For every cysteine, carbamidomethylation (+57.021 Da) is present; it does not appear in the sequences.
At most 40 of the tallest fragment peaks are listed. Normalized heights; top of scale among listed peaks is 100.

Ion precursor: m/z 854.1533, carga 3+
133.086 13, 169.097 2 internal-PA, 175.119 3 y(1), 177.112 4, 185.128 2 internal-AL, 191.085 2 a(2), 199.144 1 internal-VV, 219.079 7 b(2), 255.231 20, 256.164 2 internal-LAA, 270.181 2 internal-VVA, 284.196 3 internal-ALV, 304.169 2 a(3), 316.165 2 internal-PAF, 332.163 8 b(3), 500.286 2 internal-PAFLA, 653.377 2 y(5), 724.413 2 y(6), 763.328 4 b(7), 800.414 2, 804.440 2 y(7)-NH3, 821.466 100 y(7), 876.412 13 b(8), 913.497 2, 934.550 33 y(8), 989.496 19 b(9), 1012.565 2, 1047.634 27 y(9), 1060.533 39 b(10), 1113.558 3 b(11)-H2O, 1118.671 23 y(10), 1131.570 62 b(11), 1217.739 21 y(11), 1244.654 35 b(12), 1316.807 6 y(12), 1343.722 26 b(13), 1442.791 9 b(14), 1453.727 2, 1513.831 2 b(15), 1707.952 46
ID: M[Oxidation]ALSDTQILAALVVALLPAFLAFR
P(correct): 0.99
PTMs: oxidation on M1
Monoisotopic mass: 2559.4499 Da
Error: -4.6 ppm
Bonds covered: 16 of 23
Protein's organism: Synechocystis sp.
Precursor neutral mass: 2559.438 Da

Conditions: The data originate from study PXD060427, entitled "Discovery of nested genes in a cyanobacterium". The material is from Synechocystis sp. PCC 6803. Recorded for this sample: strain: PCC 6803; material: cells; genotype: wild type with plasmid pVZ322S expressing Slr1079-3xFLAG; treatment: bait: Slr1079-3xFLAG; time: 24 h after rhamnose induction; medium: CD medium (high-density cultivation); extract: anti-FLAG co-immunoprecipitation eluate. Enzyme: trypsin. The spectra were recorded on Q Exactive HF. Fragment peaks have been charge-reduced to 1+ wherever their charge could be determined.